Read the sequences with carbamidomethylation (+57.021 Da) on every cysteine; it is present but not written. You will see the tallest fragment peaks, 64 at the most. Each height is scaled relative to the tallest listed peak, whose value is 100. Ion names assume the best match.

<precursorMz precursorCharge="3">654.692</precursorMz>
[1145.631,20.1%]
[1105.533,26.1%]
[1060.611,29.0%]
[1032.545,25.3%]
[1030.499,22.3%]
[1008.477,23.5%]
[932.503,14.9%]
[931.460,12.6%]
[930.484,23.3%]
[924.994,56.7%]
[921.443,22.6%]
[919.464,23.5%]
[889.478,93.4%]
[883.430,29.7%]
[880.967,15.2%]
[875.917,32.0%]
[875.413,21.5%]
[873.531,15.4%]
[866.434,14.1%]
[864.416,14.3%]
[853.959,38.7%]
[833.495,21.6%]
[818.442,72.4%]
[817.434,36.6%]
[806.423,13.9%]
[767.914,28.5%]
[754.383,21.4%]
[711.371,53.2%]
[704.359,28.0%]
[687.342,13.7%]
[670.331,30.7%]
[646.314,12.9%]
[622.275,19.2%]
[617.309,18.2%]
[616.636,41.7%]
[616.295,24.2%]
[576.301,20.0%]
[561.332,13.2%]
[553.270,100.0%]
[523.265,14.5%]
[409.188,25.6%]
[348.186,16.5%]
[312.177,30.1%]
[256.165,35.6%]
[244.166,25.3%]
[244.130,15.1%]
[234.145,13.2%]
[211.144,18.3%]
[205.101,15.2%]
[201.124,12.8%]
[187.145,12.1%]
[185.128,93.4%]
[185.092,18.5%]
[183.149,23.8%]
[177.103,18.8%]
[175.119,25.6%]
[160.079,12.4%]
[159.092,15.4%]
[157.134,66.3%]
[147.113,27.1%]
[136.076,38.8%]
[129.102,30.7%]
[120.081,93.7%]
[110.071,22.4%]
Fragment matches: no ion series assigned
ID: no peptide assigned
Observed mass: 1961.054 Da

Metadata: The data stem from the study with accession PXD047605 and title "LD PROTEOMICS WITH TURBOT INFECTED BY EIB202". The sample under study is from Scophthalmus maximus. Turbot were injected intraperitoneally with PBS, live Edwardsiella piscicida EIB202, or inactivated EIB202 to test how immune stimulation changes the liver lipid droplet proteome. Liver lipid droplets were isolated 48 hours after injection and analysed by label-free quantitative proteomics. Conditions of this sample: material: liver lipid droplets; time: 48 hours post-injection; treatment: PBS injection (control). The protease here was trypsin. MS2 spectra: HCD, acquired on Q Exactive HF.